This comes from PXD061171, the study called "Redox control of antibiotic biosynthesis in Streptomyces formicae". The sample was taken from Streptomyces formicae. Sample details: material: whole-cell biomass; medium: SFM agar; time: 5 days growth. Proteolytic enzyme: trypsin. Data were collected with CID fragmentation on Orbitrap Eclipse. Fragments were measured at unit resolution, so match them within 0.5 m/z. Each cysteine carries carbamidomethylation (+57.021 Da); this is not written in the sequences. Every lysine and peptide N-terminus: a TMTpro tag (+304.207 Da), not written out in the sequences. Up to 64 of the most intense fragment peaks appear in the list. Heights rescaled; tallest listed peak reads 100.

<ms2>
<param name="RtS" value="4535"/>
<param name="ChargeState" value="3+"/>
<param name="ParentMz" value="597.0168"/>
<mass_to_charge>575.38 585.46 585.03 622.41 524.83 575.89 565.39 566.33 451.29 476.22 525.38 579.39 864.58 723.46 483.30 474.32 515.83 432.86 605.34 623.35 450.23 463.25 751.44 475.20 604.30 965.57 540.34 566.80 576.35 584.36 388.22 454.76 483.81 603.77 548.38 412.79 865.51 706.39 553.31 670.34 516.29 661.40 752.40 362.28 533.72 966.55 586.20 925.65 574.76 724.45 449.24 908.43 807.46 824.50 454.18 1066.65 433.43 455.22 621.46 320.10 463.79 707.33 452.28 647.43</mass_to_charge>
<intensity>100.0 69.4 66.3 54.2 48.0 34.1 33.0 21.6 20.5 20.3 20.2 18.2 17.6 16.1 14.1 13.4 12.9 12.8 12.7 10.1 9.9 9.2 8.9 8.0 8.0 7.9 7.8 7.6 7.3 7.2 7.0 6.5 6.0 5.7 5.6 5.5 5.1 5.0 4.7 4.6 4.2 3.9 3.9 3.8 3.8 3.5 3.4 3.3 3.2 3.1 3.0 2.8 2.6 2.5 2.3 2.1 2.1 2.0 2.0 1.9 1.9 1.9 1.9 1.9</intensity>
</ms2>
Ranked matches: {"ADIFITTTGNK": 0.65, "ADLFITTTGNK": 0.30}
The I/L forms fit the peaks equally well.
Measured neutral mass: 1788.029 Da
Annotation for the first candidate:
362.28 y4^2
412.79 y5^2
432.86 b5^2
451.29 y1
452.28 y1 isotope
463.25 y6^2 or a2
474.32 b6-H2O^2 or b2-NH3
483.30 b6^2
524.83 b7-H2O^2
548.38 y2-NH3
565.39 y2
575.38 b8-H2O^2
605.34 y3-NH3
622.41 y3
623.35 y3 isotope
706.39 y4-NH3
707.33 y4-NH3 isotope
723.46 y4
724.45 y4 isotope
751.44 b4
752.40 b4 isotope
807.46 y5-NH3
824.50 y5
864.58 b5
865.51 b5 isotope
925.65 y6
965.57 b6
966.55 b6 isotope
1066.65 b7